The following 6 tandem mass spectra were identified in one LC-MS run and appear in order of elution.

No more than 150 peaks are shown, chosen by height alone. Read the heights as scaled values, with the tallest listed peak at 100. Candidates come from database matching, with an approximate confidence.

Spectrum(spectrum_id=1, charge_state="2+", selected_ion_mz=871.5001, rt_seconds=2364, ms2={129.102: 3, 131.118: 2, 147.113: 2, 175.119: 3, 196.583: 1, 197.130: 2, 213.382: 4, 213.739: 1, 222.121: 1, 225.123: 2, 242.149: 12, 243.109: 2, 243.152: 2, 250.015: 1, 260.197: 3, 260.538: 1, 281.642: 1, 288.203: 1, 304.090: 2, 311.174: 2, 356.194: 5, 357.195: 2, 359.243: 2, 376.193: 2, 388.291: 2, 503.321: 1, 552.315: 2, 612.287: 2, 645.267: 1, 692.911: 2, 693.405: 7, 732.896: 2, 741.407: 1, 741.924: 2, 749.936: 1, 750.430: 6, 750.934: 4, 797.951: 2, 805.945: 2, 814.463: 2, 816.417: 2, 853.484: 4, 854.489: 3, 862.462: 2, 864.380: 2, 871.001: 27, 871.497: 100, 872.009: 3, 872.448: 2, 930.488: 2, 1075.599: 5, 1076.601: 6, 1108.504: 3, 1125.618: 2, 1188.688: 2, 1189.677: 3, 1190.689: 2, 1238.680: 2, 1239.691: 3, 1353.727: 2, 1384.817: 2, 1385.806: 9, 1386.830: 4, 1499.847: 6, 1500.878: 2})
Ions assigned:
242.15  b2+
1076.60  y9+ 13C
750.43  y13++ 13C
356.19  b3+
1075.60  y9+
750.93  y13++ 13C2
129.10  y1-H2O+
260.20  y2+
225.12  b2-NH3+
1384.82  y12+
388.29  y3+
692.91  y12++
1188.69  y10+
243.15  b2+ 13C
552.32  b5+
311.17  internal NPV
357.20  b3+ 13C
147.11  y1+
741.41  y13-NH3++
503.32  y4+
749.94  y13++
Possible peptides:
1) IQNPVISKEDLDKIK with an M+2 precursor	0.99
Intensity explained: 22%

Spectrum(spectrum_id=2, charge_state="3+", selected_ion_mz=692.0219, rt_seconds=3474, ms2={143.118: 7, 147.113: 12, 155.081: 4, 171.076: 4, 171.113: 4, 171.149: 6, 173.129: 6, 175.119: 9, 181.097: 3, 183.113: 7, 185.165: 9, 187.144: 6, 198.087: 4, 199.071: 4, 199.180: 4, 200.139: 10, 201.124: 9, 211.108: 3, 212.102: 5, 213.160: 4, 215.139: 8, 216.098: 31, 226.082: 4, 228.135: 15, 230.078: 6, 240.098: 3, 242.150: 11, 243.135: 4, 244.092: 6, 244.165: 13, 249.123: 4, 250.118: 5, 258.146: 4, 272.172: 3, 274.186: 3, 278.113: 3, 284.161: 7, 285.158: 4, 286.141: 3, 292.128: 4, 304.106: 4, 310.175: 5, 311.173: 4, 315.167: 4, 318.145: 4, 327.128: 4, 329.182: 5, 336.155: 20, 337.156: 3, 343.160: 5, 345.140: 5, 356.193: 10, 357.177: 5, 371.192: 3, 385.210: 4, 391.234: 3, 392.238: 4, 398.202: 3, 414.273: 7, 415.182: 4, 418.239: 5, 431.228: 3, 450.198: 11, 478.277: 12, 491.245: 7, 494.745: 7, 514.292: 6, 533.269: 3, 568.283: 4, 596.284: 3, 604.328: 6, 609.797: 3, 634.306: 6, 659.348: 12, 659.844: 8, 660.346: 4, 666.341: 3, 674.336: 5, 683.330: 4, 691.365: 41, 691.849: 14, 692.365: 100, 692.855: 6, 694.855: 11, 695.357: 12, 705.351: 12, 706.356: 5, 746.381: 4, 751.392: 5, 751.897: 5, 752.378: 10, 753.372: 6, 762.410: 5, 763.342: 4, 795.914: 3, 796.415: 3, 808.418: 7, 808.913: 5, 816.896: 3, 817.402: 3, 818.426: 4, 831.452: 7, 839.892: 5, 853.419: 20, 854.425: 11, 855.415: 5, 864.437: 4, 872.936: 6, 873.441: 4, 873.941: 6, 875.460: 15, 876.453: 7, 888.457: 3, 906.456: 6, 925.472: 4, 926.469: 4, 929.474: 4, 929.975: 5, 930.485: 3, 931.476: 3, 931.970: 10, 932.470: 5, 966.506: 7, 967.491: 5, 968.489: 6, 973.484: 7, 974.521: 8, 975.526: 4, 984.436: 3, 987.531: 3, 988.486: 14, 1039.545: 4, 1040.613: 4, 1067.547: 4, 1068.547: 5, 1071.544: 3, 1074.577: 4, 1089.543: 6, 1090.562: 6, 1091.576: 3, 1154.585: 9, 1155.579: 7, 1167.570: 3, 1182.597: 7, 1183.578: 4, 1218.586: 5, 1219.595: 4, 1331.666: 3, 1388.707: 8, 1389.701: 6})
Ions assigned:
216.10  b2+
875.46  y8+
705.35  y6+
695.36  y13++ 13C
147.11  y1+
694.86  y13++
242.15  internal GIA
974.52  y9+
1388.71  y13+
966.51  b9-H2O+
808.42  y15++
968.49  b9-NH3+ 13C
1089.54  y10+
634.31  y5+
873.94  y16++ 13C2
1389.70  y13+ 13C
872.94  y16++
906.46  b17++
751.90  y14++ 13C
808.91  y15++ 13C
706.36  y6+ 13C
751.39  y14++
1218.59  y11+
329.18  b3+
929.98  y17++ 13C
357.18  internal NIE
418.24  y3+
967.49  b9-NH3+
1219.60  y11+ 13C
873.44  y16++ 13C
385.21  internal DVGI
199.07  b2-NH3+
198.09  b2-H2O+
929.47  y17++
818.43  y7+
864.44  y16-NH3++
311.17  b3-H2O+
975.53  y9+ 13C
415.18  internal GLED
666.34  y12++
1331.67  y12+
930.49  y17++ 13C2
533.27  y4+
609.80  y11++
1071.54  y10-H2O+
Possible peptides:
1) TNIENIGLEDVGIATDRDK with an M+1 precursor	0.99
Intensity explained: 28%

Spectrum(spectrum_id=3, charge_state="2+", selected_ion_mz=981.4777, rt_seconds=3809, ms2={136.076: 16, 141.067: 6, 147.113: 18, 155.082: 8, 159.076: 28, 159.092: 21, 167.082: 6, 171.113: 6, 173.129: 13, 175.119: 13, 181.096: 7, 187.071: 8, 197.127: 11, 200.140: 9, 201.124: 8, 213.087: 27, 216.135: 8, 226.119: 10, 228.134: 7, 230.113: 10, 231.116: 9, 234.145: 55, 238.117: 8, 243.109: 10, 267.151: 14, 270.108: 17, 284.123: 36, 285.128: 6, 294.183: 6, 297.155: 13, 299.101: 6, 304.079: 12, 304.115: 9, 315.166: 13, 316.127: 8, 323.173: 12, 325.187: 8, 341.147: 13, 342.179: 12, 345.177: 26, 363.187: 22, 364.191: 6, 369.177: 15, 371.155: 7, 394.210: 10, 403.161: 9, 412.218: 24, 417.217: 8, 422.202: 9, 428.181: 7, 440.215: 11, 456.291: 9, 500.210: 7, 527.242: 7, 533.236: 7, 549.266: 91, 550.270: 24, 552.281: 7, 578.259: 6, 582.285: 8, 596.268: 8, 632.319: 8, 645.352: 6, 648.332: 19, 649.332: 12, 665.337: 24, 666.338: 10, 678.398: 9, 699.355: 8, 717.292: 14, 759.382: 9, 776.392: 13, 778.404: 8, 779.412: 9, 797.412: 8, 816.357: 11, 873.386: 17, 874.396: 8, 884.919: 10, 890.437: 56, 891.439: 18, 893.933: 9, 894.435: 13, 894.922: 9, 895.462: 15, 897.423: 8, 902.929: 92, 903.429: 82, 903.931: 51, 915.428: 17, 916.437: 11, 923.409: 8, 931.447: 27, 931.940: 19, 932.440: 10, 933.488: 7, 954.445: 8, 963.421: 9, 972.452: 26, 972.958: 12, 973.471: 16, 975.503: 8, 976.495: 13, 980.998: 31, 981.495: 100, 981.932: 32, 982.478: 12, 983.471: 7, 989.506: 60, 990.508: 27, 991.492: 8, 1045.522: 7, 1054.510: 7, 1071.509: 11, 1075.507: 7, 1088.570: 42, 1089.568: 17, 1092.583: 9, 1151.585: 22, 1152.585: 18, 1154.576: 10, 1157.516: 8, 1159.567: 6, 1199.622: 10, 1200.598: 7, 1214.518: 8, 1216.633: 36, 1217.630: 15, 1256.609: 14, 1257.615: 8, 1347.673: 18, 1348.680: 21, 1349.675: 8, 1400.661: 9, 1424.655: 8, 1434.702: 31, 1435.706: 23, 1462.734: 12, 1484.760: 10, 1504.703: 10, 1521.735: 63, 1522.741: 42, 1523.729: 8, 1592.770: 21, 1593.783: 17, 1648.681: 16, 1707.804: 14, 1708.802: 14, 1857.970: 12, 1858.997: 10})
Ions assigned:
902.93  y16++
549.27  y4+
903.43  y16++ 13C
1521.74  y13+
989.51  y8+
890.44  y7+
234.15  y2+
903.93  y16++ 13C2
1088.57  y9+
1522.74  y13+ 13C
1216.63  y10+
284.12  internal PN(+0.98)A
1434.70  y12+
159.08  internal AS
990.51  y8+ 13C
931.45  y17++
213.09  internal PN(+0.98)
345.18  y3-H2O+
972.45  b10+
550.27  y4+ 13C
665.34  y11-H2O++
412.22  a5+
1435.71  y12+ 13C
363.19  y3+
1348.68  y11+ 13C
159.09  imm. W
1592.77  y14+
648.33  y5+
147.11  y1+
1347.67  y11+
891.44  y7+ 13C
1593.78  y14+ 13C
1089.57  y9+ 13C
270.11  internal GPN(+0.98)
873.39  b9+
1217.63  y10+ 13C
369.18  b4+
1708.80  y15+ 13C
1707.80  y15+
776.39  y6+
894.44  y16-H2O++ 13C
341.15  internal GPN(+0.98)A
342.18  internal VNQ
649.33  y5+ 13C
1071.51  b11+
440.22  b5+
1504.70  y13-NH3+
243.11  internal NQ
422.20  b5-H2O+
403.16  internal WES
200.14  internal QV-CO
893.93  y16-H2O++
596.27  b7-H2O+
954.45  b10-H2O+
316.13  internal WE
216.14  y2-H2O+
155.08  internal GP
1349.68  y11+ 13C2
874.40  b9+ 13C
187.07  internal N(+0.98)A
371.16  internal PN(+0.98)AS
228.13  internal QV
527.24  b6+
141.07  internal AS-H2O
364.19  y3+ 13C
285.13  internal PN(+0.98)A 13C
Possible peptides:
1) VGPN(+0.98)ASSMQVVNQVWESK with an M+1 precursor	0.90
Intensity explained: 61%

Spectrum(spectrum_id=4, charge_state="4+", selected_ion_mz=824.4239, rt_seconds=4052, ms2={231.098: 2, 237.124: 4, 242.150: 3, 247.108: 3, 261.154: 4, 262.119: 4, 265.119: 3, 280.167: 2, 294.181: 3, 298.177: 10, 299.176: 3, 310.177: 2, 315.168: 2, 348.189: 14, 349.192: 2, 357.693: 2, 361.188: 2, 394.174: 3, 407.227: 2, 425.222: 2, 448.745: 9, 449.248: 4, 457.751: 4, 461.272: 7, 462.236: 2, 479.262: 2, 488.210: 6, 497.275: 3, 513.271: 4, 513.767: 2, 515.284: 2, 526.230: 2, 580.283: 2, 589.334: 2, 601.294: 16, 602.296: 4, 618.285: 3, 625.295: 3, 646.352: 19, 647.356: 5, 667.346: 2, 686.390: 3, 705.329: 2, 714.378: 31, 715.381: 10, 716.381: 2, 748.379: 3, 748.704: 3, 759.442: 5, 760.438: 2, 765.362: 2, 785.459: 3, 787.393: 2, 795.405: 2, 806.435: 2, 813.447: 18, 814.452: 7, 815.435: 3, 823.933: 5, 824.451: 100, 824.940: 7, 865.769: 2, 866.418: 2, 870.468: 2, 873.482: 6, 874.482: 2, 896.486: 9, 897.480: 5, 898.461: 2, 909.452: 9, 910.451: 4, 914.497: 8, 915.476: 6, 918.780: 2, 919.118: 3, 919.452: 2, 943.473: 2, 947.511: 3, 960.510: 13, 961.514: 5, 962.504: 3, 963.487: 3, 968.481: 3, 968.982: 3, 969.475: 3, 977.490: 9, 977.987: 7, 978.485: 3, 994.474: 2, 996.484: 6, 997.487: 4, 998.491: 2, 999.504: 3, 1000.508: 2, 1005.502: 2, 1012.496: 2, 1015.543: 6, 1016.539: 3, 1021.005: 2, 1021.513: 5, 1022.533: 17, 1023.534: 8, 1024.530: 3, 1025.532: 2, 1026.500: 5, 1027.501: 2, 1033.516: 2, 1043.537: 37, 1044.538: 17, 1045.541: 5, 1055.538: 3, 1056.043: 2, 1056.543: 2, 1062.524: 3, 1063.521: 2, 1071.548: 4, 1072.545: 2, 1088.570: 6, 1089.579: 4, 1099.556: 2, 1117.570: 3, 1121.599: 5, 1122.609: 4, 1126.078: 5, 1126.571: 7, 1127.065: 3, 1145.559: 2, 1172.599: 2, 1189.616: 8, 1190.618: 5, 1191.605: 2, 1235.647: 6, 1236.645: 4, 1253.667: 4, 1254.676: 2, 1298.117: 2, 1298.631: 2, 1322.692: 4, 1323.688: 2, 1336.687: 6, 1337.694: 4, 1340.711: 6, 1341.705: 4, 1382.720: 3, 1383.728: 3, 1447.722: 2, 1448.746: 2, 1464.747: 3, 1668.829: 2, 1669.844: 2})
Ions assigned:
1043.54  b9+
714.38  b6+
646.35  y6+
813.45  b7+
1044.54  b9+ 13C
601.29  b5+
348.19  y3+
960.51  y9+
715.38  b6+ 13C
298.18  internal PLS
896.49  b8-H2O+
977.49  y18++
448.75  b8-H2O++
914.50  b8+
1189.62  y11+
977.99  y18++ 13C
461.27  y4+
1126.57  y21++ 13C
814.45  b7+ 13C
873.48  y8+
488.21  b4+
1340.71  b12+
1088.57  y10+
915.48  b17++
1336.69  y12+
1015.54  a9+
1126.08  y21++
647.36  y6+ 13C
759.44  y7+
961.51  y9+ 13C
1190.62  y11+ 13C
1045.54  b9+ 13C2
1021.51  y19++ 13C
602.30  b5+ 13C
1253.67  b11+
449.25  b8-H2O++ 13C
261.15  y2+
1071.55  y10-NH3+
1341.71  b12+ 13C
513.27  b9-H2O++
1089.58  y10+ 13C
1337.69  y12+ 13C
457.75  b8++
1322.69  b12-H2O+
242.15  internal QI
978.49  y18++ 13C2
1127.07  y21++ 13C2
969.48  y18-H2O++ 13C2
1016.54  a9+ 13C
618.29  internal PSTGFQ
968.98  y18-H2O++ 13C
968.48  y18-H2O++
1464.75  y13+
1117.57  y21-NH3++
407.23  b7++
589.33  y5+
760.44  y7+ 13C
874.48  y8+ 13C
1072.55  y10-NH3+ 13C
1668.83  y15+
1254.68  b11+ 13C
315.17  y6-NH3++
1172.60  y11-NH3+
716.38  b6+ 13C2
1021.01  y19++
1323.69  b12-H2O+ 13C
357.69  b6++
349.19  y3+ 13C
280.17  internal PLS-H2O
1447.72  y13-NH3+
231.10  internal TE
1669.84  y15+ 13C
Possible peptides:
1) RTDDLIVTEPLSPSTGFQFTQSNIGQISNK with an M+1 precursor	0.99
Intensity explained: 57%

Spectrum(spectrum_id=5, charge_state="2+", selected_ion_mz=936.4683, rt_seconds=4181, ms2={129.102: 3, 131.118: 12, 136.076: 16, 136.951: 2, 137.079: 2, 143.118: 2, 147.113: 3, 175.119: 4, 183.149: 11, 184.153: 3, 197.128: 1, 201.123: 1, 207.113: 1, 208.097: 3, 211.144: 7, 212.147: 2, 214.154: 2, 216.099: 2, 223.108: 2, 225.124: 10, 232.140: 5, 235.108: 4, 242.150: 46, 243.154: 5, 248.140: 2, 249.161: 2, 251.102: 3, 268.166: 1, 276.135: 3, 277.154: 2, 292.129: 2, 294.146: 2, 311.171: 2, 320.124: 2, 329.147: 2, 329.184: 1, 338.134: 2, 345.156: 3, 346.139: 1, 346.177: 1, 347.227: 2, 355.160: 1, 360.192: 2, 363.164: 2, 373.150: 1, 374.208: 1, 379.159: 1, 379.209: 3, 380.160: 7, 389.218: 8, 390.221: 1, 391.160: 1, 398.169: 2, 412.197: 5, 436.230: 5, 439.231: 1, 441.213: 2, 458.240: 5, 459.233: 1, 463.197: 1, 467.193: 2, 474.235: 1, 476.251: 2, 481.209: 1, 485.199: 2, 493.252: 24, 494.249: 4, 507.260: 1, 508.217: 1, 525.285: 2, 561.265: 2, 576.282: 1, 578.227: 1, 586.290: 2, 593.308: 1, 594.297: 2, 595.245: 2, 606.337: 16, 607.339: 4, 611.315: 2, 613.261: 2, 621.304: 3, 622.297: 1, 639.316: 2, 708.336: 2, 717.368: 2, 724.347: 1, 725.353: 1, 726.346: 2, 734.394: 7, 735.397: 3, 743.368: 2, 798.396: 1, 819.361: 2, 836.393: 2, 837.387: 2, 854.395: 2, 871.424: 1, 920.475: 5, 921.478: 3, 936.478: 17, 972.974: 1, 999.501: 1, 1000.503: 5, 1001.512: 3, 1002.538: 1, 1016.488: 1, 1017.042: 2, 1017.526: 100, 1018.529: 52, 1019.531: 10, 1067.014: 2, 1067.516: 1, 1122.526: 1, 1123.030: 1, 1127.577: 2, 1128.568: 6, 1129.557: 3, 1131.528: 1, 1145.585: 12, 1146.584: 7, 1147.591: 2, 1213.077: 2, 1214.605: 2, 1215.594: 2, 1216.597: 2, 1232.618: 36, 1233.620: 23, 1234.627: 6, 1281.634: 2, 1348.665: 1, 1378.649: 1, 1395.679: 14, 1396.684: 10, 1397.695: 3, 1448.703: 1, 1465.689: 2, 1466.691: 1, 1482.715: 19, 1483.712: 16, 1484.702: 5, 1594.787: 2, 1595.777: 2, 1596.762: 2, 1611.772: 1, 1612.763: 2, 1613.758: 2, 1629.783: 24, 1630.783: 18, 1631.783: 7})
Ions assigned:
1017.53  y9+
1018.53  y9+ 13C
242.15  b2+
1232.62  y11+
493.25  y5+
1629.78  y14+
1233.62  y11+ 13C
1482.72  y13+
1630.78  y14+ 13C
606.34  y6+
136.08  imm. Y
1483.71  y13+ 13C
1395.68  y12+
1145.59  y10+
1396.68  y12+ 13C
1019.53  y9+ 13C2
225.12  b2-NH3+
389.22  b3+
1146.58  y10+ 13C
1631.78  y14+ 13C2
380.16  internal FSY-H2O
734.39  y7+
1234.63  y11+ 13C2
1128.57  y10-NH3+
458.24  b4-H2O+
920.48  y8+
232.14  y2+
412.20  internal QPW
436.23  y4+
1000.50  y9-NH3+
243.15  b2+ 13C
607.34  y6+ 13C
175.12  y1+
235.11  internal FS
345.16  internal QFS-H2O
1001.51  y9-NH3+ 13C
251.10  internal SY
276.14  internal QF
1397.70  y12+ 13C2
621.30  b5-H2O+
735.40  y7+ 13C
921.48  y8+ 13C
379.21  y3+
1215.59  y11-NH3+
1465.69  y13-NH3+
717.37  y7-NH3+
476.25  b4+
639.32  b5+
214.15  a2+
398.17  internal FSY
363.16  internal QFS
525.29  internal PWQL
1612.76  y14-NH3+
708.34  b6-H2O+
1216.60  y11-NH3+ 13C
223.11  internal SY-CO
1147.59  y10+ 13C2
216.10  internal SQ
726.35  b6+
836.39  b7-H2O+
338.13  internal SYS
611.32  a5+
1613.76  y14-NH3+ 13C
320.12  internal SYS-H2O
137.08  imm. Y 13C
1214.61  y11-H2O+
248.14  internal QF-CO
1466.69  y13-NH3+ 13C
379.16  internal YSQ
1611.77  y14-H2O+
1378.65  y12-NH3+
390.22  b3+ 13C
207.11  internal FS-CO
Possible peptides:
1) LQFSYSQPWQLGGFGR with an M+1 precursor	0.99
Intensity explained: 78%

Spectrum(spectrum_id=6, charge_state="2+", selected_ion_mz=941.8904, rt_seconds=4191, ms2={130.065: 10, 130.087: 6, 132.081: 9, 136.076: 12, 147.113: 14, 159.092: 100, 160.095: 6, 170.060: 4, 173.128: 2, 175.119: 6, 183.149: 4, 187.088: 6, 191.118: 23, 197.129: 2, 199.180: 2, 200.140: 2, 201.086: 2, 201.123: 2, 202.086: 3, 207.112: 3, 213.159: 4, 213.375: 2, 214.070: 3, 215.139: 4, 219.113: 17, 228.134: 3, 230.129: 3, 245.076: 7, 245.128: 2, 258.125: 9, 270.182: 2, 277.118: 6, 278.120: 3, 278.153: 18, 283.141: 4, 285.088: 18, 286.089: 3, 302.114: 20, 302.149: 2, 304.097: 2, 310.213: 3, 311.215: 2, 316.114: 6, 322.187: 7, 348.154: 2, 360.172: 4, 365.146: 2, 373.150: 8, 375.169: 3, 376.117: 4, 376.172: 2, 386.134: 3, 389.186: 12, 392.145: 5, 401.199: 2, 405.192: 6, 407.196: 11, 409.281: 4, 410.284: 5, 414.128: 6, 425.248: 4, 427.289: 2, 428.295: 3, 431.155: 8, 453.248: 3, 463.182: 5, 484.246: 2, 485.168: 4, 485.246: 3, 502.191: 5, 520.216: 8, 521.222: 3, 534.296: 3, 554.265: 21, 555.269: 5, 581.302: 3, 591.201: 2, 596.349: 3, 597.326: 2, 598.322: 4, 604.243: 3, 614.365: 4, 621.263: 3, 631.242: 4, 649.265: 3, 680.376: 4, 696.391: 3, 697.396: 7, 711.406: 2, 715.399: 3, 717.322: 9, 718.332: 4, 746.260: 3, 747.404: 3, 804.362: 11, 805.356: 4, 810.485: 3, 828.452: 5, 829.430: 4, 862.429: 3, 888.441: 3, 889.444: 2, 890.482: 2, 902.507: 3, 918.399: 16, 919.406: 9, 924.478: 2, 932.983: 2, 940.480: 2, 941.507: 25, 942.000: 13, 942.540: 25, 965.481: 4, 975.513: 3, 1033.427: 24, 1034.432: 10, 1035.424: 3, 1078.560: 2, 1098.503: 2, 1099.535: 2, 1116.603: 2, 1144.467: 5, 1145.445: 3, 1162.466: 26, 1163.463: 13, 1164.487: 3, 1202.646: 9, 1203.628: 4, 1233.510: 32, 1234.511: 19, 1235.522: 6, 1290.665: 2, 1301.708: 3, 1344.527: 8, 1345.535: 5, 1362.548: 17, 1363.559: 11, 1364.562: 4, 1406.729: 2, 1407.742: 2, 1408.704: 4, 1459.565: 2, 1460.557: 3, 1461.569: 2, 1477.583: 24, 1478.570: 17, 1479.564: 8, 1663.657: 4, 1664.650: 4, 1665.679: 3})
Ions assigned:
159.09  imm. W
1233.51  y10+
1162.47  y9+
1477.58  y12+
1033.43  y8+
191.12  a2+
554.27  y4+
302.11  internal WD
1234.51  y10+ 13C
278.15  y2+
219.11  b2+
1362.55  y11+
918.40  y7+
147.11  y1+
1163.46  y9+ 13C
389.19  y3-H2O+
136.08  imm. Y
1363.56  y11+ 13C
804.36  y6+
407.20  y3+
1034.43  y8+ 13C
717.32  y5+
258.13  internal AW
919.41  y7+ 13C
431.16  internal WDE
520.22  b4+
373.15  internal AWD
1344.53  y11-H2O+
245.08  internal DE
405.19  b3+
160.10  imm. W 13C
316.11  internal DEA
130.09  y1-NH3+
1235.52  y10+ 13C2
277.12  internal FE
1144.47  y9-H2O+
502.19  internal AWDE
1345.54  y11-H2O+ 13C
555.27  y4+ 13C
1364.56  y11+ 13C2
1663.66  y13+
1664.65  y13+ 13C
631.24  b5-H2O+
1460.56  y12-NH3+
230.13  internal AW-CO
621.26  a5+
521.22  b4+ 13C
649.27  b5+
278.12  internal FE 13C
1145.45  y9-NH3+
201.09  internal EA
365.15  internal NSY
1459.57  y12-H2O+
1461.57  y12-NH3+ 13C
Possible peptides:
1) FAWDEAEDNSYFEMK with an M+1 precursor	0.99
Intensity explained: 60%

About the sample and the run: Species sampled: Maribacter sp. MAR_2009_72. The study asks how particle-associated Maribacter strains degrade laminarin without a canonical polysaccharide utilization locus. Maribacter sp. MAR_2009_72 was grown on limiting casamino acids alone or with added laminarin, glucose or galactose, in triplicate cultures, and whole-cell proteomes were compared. Proteins were subjected to digestion with trypsin. Mass spectrometer: Q Exactive HF. Fragmentation method: HCD.